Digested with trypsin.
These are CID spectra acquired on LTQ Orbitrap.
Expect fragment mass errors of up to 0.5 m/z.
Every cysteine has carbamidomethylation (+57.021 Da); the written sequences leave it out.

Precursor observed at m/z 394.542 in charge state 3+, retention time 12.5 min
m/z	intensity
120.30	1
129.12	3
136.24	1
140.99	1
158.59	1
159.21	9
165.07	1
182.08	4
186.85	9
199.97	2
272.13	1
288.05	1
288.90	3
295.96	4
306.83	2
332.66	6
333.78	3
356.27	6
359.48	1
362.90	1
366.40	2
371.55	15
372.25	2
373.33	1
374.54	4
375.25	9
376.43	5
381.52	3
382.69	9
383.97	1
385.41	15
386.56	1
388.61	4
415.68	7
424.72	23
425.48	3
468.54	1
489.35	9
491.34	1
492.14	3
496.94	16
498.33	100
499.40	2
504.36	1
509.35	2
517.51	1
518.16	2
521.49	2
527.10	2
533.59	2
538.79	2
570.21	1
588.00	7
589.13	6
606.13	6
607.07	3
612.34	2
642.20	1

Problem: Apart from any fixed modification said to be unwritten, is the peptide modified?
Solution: None to report.

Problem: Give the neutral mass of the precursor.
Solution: The neutral mass is 1180.604 Da, from (m/z − 1.00728) × 3.

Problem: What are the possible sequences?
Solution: DAFVHTHGAVK, 0.99

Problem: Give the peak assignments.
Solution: 612.34 y6+, 306.83 y6++, 375.25 y7++, 424.72 y8++, 498.33 y9++, 186.85 b2+, 129.12 y1-H2O+, 489.35 y9-H2O++, 159.21 y3++ or a2+

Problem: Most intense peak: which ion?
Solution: m/z 498.33, ion y9++, the last 9 residues (FVHTHGAVK), charge 2+.

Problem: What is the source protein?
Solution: Fumarate hydratase class II (fumC, A0A2T5I976), residues 265 to 275.

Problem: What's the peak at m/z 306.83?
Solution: The peak at m/z 306.83 is the ion y6++, which here means the last 6 residues (THGAVK), charge 2+.